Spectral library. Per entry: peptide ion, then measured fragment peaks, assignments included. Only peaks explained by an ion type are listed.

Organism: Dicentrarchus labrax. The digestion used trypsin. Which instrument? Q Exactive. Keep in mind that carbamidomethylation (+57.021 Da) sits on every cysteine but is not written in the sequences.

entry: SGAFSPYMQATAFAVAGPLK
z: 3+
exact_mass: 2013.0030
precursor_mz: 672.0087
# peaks
145.061 <64> "b2"
147.113 <37> "y1"
155.082 <28> "internal GP"
173.092 <14> "internal AT"
191.118 <37> "internal AF-CO"
216.098 <67> "b3"
219.113 <25> "internal AF"
226.119 <19> "internal AGP"
233.128 <36> "internal PY-CO"
235.108 <18> "internal FS"
242.150 <15> "internal AVA"
260.106 <18> "internal MQ"
260.197 <14> "y2"
261.123 <42> "internal PY"
276.134 <15> "internal GAF"
348.155 <23> "internal SPY"
357.249 <46> "y3"
389.218 <12> "internal AFAV"
392.164 <13> "internal PYM"
414.271 <98> "y4"
432.188 <19> "b5-H2O"
450.198 <23> "b5"
485.308 <84> "y5"
520.222 <27> "internal PYMQ"
584.377 <75> "y6"
655.414 <79> "y7"
692.305 <13> "b7-H2O"
710.316 <20> "b7"
802.482 <100> "y8"
873.519 <47> "y9"
974.567 <42> "y10"
1045.607 <43> "y11"
1304.708 <12> "y13"
$$$$
How sure: high, 99%

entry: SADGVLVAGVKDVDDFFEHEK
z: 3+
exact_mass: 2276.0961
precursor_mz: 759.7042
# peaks
159.077 <100> "b2"
228.134 <24> "internal VAG"
270.181 <28> "internal GVL"
272.124 <67> "internal DGV"
274.104 <33> "b3"
313.114 <26> "b4-H2O"
331.125 <33> "b4"
341.218 <24> "internal LVAG"
385.208 <25> "internal DGVL"
402.199 <45> "a5"
412.183 <36> "b5-H2O"
413.215 <57> "y3"
430.193 <25> "b5"
525.267 <30> "b6-H2O"
689.326 <32> "y5"
782.865 <19> "y13(2+)"
818.386 <28> "y14(2+)"
818.888 <33> "y14(2+) M+1"
836.395 <43> "y6"
867.917 <19> "y15(2+)"
868.422 <25> "y15(2+) M+1"
924.464 <43> "y16(2+)"
924.964 <65> "y16(2+) M+1"
951.420 <29> "y7"
1066.442 <35> "y8"
1165.512 <27> "y9"
1280.543 <67> "y10"
1408.640 <48> "y11"
1564.724 <20> "y13"
1635.768 <23> "y14"
1636.769 <28> "y14 M+1"
$$$$
How sure: high, 99%